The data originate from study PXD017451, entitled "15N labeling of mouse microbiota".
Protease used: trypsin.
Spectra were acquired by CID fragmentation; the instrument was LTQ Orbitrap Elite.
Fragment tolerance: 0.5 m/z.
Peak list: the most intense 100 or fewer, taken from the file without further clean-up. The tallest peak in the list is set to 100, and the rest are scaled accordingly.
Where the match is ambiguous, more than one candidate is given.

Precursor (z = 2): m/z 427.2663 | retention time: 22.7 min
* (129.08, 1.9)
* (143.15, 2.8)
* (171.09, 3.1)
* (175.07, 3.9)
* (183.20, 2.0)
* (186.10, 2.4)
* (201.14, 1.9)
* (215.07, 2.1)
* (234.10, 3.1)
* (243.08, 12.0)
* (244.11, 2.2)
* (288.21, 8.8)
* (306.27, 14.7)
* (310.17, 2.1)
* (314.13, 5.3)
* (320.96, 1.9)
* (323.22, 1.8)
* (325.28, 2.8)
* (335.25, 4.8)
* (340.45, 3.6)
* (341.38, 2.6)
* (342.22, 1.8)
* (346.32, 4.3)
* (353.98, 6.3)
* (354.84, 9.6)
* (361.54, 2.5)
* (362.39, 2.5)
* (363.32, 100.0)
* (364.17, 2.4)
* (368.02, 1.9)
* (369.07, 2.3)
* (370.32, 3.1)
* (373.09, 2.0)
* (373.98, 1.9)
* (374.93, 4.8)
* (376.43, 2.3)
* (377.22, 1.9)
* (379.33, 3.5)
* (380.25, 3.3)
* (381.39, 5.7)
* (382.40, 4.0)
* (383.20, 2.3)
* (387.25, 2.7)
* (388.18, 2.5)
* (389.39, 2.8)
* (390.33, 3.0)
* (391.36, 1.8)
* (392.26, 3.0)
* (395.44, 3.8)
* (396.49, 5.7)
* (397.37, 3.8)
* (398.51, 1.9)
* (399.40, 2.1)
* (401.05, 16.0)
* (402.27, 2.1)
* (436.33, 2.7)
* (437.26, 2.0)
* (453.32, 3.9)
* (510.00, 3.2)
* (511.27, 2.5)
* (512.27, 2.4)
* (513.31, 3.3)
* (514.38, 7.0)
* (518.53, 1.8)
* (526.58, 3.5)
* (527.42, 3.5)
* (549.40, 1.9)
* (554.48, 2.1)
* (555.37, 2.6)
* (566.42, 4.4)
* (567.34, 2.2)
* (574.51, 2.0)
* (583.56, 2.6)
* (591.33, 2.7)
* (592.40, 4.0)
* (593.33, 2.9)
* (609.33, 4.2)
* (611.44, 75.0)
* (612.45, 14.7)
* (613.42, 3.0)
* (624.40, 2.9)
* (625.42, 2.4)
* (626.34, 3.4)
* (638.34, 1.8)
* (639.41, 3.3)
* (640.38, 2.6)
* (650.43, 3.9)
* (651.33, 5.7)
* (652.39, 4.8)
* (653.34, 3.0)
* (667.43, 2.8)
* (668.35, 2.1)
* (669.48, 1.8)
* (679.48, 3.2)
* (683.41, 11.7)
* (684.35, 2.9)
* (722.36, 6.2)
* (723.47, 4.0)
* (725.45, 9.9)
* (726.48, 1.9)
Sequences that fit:
#1 GANPIILR | confident, 99%
Mods: none
Calculated monoisotopic mass: 852.5181 Da
Precursor error: -0.1 ppm
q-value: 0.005
Measured neutral mass: 852.518 Da
Specificity: one end was not made by the enzyme
Order not fixed by the main ion series: G1-A2
Assigned peaks: 175.07 -> y1, 243.08 -> b3, 288.21 -> y2, 306.27 -> y5^2+, 363.32 -> y6^2+, 453.32 -> b5, 514.38 -> y4, 566.42 -> b6, 567.34 -> b6 isotope, 611.44 -> y5, 612.45 -> y5 isotope, 679.48 -> b7, 725.45 -> y6, 726.48 -> y6 isotope